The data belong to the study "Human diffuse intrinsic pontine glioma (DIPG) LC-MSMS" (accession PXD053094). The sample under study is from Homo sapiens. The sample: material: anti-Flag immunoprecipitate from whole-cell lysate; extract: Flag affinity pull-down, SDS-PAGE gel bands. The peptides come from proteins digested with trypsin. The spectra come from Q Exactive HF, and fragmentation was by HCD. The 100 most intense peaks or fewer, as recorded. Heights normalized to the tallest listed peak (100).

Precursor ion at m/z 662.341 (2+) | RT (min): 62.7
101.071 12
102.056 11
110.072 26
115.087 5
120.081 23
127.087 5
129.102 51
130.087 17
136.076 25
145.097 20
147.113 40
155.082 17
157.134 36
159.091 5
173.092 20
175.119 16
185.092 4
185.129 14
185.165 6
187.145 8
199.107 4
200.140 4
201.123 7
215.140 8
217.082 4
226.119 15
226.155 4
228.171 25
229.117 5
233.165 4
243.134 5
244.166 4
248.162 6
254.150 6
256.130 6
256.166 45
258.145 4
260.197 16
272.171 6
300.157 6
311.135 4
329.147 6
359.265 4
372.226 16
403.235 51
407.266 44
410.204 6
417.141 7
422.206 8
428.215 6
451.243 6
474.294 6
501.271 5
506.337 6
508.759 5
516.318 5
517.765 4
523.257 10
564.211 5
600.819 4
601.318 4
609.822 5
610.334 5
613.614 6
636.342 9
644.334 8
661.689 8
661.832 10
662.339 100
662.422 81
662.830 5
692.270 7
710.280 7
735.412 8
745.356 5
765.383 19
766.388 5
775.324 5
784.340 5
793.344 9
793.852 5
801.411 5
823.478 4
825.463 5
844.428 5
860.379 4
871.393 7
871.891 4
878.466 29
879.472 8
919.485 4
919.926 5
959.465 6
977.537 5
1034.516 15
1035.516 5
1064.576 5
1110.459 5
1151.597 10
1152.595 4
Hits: {"TASSVIELTC[+71.0371]TK": "fairly high"}
Modifications: propionamide on C10
Chemical formula: C55H98N14O21S
Cleavages seen: 10 of 11
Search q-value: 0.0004
Organism: Homo sapiens
Measured neutral mass: 1322.667 Da
Order not shown by the fragments: T1-A2
Ions assigned: 129.10 = y1-H2O+; 147.11 = y1+; 878.47 = y7+; 173.09 = b2+; 145.10 = a2+; 765.38 = y6+; 155.08 = b2-H2O+; 130.09 = y1-NH3+; 102.06 = Imm-E; 523.26 = y4+; 1151.60 = y10+; 636.34 = y5+; 879.47 = y7+ isotope; 422.21 = y3+; 329.15 = b4-H2O+; 248.16 = y2+; 428.22 = b5-H2O+; 977.54 = y8+; 766.39 = y6+ isotope; 1064.58 = y9+; 1152.60 = y10+ isotope